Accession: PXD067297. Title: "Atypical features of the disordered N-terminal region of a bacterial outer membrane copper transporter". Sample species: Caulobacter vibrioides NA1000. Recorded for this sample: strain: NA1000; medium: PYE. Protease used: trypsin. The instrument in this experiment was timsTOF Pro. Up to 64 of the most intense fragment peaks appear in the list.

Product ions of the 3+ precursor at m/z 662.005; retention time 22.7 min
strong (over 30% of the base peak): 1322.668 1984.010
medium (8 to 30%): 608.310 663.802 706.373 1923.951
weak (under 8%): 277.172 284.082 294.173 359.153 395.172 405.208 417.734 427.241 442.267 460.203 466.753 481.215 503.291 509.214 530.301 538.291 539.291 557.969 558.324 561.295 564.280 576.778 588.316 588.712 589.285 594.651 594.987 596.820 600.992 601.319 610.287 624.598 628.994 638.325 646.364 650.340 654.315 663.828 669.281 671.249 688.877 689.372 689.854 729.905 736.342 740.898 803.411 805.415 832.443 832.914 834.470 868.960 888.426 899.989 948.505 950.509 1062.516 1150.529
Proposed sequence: ANEGHVQISVDKVTTETR
Confidence: 90%
Elemental formula: C82H138N26O31; Calculated monoisotopic mass: 1983.0021 Da; Intensity explained: 39%; From protein: Peptidase, M14 family (CCNA_00313, A0A0H3C5L8); Location: 477-494; Protein's organism: Caulobacter vibrioides; Order not fixed by the main ion series: A1-H5, I8-D11, E16-R18
Fragment matches:
y3 +ETR: 405.208
y6 +VTT: 706.373
y7 +K: 834.470
y7++: 417.734
y12++: 688.877
b5: 509.214
b7 +VQ: 736.342
b11: 1150.529
b13++ +KV: 689.372
y5-H2O: 589.285
y13-NH3++: 729.905
a5: 481.215
parent: 1984.010